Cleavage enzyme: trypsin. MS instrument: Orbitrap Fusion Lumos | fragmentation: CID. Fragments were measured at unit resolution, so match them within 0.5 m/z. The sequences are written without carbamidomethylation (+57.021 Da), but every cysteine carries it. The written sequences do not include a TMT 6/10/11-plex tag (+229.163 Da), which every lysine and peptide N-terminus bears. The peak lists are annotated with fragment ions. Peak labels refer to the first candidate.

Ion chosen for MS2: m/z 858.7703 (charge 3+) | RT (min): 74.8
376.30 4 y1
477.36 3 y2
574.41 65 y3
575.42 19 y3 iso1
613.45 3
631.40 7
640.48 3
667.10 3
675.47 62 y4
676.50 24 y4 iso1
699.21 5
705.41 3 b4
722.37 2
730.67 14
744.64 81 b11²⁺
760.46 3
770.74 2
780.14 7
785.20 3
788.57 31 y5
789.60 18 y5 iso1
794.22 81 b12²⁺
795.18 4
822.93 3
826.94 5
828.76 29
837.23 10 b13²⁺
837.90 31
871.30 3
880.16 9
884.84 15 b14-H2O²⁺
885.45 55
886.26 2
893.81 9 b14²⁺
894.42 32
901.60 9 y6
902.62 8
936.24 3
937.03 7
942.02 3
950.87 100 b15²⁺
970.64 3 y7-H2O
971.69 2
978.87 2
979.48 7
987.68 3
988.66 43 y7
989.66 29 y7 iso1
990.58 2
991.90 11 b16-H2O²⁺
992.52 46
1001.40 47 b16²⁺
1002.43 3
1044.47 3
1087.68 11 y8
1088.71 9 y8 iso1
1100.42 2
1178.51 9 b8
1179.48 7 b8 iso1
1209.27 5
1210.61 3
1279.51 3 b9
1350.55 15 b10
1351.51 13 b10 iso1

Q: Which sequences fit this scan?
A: EECGPCTDTAHVSLITPTK
Conf.: secure, 99%